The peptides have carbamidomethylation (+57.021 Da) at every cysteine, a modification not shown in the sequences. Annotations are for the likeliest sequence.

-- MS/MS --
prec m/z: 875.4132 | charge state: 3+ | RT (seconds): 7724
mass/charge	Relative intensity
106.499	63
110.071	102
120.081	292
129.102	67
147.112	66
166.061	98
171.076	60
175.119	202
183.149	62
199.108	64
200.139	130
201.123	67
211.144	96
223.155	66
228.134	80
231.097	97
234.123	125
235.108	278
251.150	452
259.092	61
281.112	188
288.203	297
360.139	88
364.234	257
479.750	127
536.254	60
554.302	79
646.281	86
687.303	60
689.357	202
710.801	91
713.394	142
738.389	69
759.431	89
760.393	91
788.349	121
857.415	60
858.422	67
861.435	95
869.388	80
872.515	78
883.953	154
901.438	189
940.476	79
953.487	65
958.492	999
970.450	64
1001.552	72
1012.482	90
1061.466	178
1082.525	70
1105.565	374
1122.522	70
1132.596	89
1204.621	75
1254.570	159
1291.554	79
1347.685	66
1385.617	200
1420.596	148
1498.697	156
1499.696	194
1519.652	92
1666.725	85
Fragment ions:
175.119	y1
288.203	y2
689.357	y7
760.393	y8
861.435	y9
958.492	y10
479.750	y10++
1105.565	y11
1204.621	y12
687.303	b6
788.349	b7
901.438	b8
1061.466	b9
1291.554	b11
646.281	b11++
1420.596	b12
710.801	b12++
1519.652	b13
1666.725	b14
940.476	y10-H2O
234.123	b4-H2O++
199.108	PT internal
231.097	TE internal
259.092	EE internal
360.139	TEE internal
120.081	imm. F
Likeliest peptide: NRVDSDTLCTEEVFPTAGAGTDLR (99%)
Molecular formula: C108H174N32O42S
Calculated mass: 2623.2184 Da
Mass error: -0.2 ppm
Backbone bonds with an ion: 13 of 23
Protein's organism: Homo sapiens

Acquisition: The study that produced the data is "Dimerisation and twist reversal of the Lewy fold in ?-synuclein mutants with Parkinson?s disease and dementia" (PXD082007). Sample origin: Homo sapiens. The peptides come from proteins digested with trypsin. Fragmentation by HCD.